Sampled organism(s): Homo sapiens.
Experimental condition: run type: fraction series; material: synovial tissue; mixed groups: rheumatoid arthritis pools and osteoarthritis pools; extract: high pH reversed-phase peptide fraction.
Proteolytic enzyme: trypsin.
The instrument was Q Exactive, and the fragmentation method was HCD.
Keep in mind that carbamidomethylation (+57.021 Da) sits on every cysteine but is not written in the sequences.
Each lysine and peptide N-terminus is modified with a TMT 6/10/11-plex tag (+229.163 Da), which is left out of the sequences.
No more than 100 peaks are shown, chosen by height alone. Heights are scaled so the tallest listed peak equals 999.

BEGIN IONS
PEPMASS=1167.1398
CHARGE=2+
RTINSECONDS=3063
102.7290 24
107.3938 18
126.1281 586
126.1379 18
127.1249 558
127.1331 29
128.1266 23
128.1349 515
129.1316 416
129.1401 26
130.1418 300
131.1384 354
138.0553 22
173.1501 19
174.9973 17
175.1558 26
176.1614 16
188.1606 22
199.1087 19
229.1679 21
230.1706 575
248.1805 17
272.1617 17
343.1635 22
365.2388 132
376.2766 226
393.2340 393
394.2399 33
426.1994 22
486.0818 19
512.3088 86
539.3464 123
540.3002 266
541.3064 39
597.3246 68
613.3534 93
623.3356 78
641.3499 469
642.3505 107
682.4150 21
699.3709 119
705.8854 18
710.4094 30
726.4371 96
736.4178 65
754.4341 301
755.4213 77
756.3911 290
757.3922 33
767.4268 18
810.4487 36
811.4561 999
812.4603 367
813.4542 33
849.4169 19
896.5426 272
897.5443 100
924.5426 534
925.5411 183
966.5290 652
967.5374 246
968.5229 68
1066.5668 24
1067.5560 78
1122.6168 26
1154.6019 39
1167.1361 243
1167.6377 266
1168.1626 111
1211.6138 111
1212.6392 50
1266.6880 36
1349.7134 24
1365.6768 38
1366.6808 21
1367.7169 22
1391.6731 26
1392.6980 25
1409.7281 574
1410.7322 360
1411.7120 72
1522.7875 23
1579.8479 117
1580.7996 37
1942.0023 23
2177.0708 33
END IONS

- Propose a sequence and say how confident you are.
  1. YFTLGLPTGSTPLGCYK, 0.99

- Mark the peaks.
  811.46 b5, 966.53 y6, 126.13 reporter, 230.17 cleaved tag, 1409.73 y11, 127.12 reporter, 924.54 b6, 128.13 reporter, 641.35 b3, 129.13 reporter, 393.23 b1, 812.46 b5 M+1, 1410.73 y11 M+1, 131.14 reporter, 754.43 b4, 130.14 reporter, 756.39 y4, 896.54 a6, 540.30 b2, 1167.64 prec++ M+1, 967.54 y6 M+1, 1167.14 prec++, 376.28 y1, 925.54 b6 M+1, 365.24 a1, 539.35 y2, 699.37 y3, 1579.85 y13, 1211.61 y9, 642.35 b3 M+1, 897.54 a6 M+1, 726.44 a4, 613.35 a3, 512.31 a2, 1067.56 y7, 623.34 b3-H2O, 597.32 y9-H2O++, 736.42 b4-H2O, 1154.60 y8, 541.31 b2 M+1, 1266.69 b10, 394.24 b1 M+1, 757.39 y4 M+1, 127.13 reporter, 129.14 reporter, 1392.70 y11-NH3, 1349.71 b11-H2O, 1522.79 y12, 128.13 reporter, 1367.72 b11, 343.16 internal-PTGS, 199.11 internal-PT, 272.16 internal-TLG